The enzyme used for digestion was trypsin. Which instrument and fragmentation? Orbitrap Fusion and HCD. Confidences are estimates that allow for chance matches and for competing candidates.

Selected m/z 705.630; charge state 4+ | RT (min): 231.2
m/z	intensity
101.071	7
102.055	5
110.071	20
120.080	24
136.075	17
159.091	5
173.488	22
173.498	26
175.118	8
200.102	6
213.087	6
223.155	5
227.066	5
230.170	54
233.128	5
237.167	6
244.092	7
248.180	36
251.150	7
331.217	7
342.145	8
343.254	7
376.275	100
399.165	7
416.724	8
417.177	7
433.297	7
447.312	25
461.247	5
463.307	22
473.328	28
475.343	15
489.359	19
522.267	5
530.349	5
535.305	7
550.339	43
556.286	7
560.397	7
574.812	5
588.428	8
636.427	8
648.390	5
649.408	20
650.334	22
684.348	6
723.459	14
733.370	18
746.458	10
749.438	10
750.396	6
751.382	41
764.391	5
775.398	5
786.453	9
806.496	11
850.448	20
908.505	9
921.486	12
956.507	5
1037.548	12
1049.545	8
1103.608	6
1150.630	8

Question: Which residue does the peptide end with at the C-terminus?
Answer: Lysine, symbol K.

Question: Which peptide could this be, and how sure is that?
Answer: [TMT6plex]-TFGDTVAQVGDVLHLEC[Carbamidomethyl]VVSSK[TMT6plex] [99%]

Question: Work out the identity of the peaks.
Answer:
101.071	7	Imm-Q
102.055	5	Imm-E
110.071	20	Imm-H
120.080	24	Imm-F
136.075	17	?
159.091	5	?
173.488	22	?
173.498	26	?
175.118	8	?
200.102	6	int(AQ)
213.087	6	?
223.155	5	y2-H2O++
227.066	5	?
230.170	54	tag ion
233.128	5	?
237.167	6	?
244.092	7	?
248.180	36	?
251.150	7	int(LH)
331.217	7	b1+
342.145	8	?
343.254	7	?
376.275	100	y1+
399.165	7	?
416.724	8	?
417.177	7	?
433.297	7	?
447.312	25	?
461.247	5	?
463.307	22	y2+
473.328	28	?
475.343	15	?
489.359	19	?
522.267	5	?
530.349	5	?
535.305	7	b3+
550.339	43	y3+
556.286	7	?
560.397	7	?
574.812	5	?
588.428	8	?
636.427	8	?
648.390	5	?
649.408	20	y4+
650.334	22	b4+
684.348	6	?
723.459	14	?
733.370	18	b5-H2O+
746.458	10	?
749.438	10	?
750.396	6	?
751.382	41	b5+
764.391	5	?
775.398	5	?
786.453	9	?
806.496	11	?
850.448	20	b6+
908.505	9	y6+
921.486	12	b7+
956.507	5	b16++
1037.548	12	y7+
1049.545	8	b8+
1103.608	6	?
1150.630	8	y8+

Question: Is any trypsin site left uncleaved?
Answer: The peptide contains none.

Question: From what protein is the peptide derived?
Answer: Obscurin (OBSCN, A0A8W4FKS7), residues 5532 to 5553; number of other genes with the same peptide: 8.

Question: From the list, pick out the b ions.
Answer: b1, b3, b4, b5, b6, b7, b8 and b16.

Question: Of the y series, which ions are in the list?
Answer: y1, y2, y3, y4, y6, y7 and y8.